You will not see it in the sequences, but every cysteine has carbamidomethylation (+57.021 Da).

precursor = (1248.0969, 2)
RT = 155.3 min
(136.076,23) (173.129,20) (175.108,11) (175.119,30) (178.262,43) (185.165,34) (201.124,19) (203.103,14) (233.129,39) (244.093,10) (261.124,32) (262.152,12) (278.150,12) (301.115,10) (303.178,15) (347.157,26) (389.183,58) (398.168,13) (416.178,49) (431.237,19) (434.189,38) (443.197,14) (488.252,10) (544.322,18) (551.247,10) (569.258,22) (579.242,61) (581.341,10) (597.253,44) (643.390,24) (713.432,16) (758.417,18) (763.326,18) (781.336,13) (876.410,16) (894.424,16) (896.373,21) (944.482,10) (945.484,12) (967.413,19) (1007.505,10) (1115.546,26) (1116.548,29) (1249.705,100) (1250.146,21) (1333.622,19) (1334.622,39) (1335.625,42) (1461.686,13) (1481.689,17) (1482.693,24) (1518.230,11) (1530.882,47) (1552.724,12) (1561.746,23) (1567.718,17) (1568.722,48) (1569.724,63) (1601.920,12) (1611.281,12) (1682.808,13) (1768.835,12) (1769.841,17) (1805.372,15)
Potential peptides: {"SIVDQGQSISFSMGNADDVLQQR": "very strong"}
Elemental formula: C103H167N31O39S | Monoisotopic mass: 2494.1758 Da | Precursor error: +1.4 ppm | Explained intensity: 18% | Residues the ladder does not order: S1-I2, V3-I9, S10-F11, S12-M13, G14-N15, A16-D17
Identified fragments:
m/z 173.129: a2
m/z 175.119: y1
m/z 201.124: b2
m/z 303.178: y2
m/z 431.237: y3
m/z 544.322: y4
m/z 643.390: y5
m/z 758.417: y6
m/z 944.482: y8
m/z 945.484: y8 isotope
m/z 1115.546: y10
m/z 1116.548: y10 isotope
m/z 1333.622: y12
m/z 1567.718: y14

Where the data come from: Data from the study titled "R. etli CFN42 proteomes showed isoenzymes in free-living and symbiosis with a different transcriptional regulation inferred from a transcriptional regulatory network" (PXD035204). The sample comes from Rhizobium etli CFN 42. Experimental condition: strain: CFN42; material: free-living cells; setting: free-living culture; time: 6 h growth; medium: minimal medium with ammonium chloride and succinate. The digest was prepared with trypsin. Instrument: LTQ; fragmentation: HCD.